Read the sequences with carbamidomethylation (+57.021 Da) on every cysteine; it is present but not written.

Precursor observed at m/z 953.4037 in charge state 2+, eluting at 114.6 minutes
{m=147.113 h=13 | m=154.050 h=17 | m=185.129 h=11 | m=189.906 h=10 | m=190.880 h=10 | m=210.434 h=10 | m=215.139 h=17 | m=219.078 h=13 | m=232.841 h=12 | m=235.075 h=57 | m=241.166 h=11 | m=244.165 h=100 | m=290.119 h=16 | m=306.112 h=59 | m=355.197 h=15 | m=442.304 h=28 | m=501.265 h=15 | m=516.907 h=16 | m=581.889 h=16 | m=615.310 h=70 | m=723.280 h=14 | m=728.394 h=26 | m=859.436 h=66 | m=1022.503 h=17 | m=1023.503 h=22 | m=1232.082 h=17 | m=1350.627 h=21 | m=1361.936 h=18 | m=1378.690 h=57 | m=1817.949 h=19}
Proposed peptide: SM[Oxidation]AWNM[Oxidation]MYMLGGGAEPK
Match probability: 0.50
Other possibilities: SM[Oxidation]AWNMM[Oxidation]YMLGGGAEPK (0.40); SMAWNM[Oxidation]M[Oxidation]YMLGGGAEPK (0.05)
Protein: Citrate synthase (B9G79_15575, A0A1Z3NBN3) | Residues: 158-174
Fragment matches, taking the likeliest candidate: y1+ at 147.113, int. M[Oxidation]A at 219.078, b2+ at 235.075, y2+ at 244.165, b3+ at 306.112, y3-H2O+ at 355.197, y5+ at 501.265, y7+ at 615.310, y8+ at 728.394, y9+ at 859.436, y10+ at 1022.503

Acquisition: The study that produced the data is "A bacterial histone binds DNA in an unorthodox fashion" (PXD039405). Sample details: organism: Bdellovibrio bacteriovorus; material: cells; extract: whole cell extract; method: Q Exactive, HCD, 120 min gradient. The protease used was trypsin. Peptide fragmentation: HCD.